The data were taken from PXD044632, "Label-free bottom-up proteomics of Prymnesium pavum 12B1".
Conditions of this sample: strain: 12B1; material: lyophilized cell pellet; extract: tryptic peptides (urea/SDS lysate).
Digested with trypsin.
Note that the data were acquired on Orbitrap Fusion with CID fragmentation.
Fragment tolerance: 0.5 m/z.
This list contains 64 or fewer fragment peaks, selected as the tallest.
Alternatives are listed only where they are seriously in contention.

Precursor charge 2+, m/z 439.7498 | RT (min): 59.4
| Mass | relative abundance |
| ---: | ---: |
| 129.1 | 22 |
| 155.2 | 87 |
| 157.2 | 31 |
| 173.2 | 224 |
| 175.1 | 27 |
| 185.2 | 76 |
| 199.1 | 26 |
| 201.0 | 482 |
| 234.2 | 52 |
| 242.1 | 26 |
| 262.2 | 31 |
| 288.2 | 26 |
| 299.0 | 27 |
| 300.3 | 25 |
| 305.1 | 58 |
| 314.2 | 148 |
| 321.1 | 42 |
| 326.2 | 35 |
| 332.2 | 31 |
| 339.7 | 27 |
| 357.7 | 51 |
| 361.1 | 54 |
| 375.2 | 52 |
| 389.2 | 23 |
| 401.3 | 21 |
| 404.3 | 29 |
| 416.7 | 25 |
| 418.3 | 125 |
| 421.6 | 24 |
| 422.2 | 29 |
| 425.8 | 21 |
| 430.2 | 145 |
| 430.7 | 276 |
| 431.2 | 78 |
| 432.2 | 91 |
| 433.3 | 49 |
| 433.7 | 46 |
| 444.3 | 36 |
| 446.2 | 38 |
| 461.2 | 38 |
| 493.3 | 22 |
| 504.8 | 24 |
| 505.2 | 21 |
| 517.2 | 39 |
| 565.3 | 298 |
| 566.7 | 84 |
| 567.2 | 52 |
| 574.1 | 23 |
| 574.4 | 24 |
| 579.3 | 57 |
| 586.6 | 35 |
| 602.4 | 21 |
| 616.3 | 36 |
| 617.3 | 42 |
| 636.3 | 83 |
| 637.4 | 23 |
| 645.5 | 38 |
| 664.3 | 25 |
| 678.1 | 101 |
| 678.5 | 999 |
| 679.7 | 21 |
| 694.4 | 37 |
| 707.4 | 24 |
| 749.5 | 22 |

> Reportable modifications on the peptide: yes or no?
No, there is none to report.

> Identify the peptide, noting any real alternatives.
AELFLASK
Probability: 0.99

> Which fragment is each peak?
y2 = 234.2, y3 = 305.1, y4 = 418.3, y5 = 565.3, y6 = 678.5, b2 = 201.0, b3 = 314.2, b4 = 461.2, b5 = 574.4, b6 = 645.5, a2 = 173.2, precursor-H2O++ = 430.7, y6 isotope = 679.7

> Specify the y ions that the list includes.
y2, y3, y4, y5 and y6.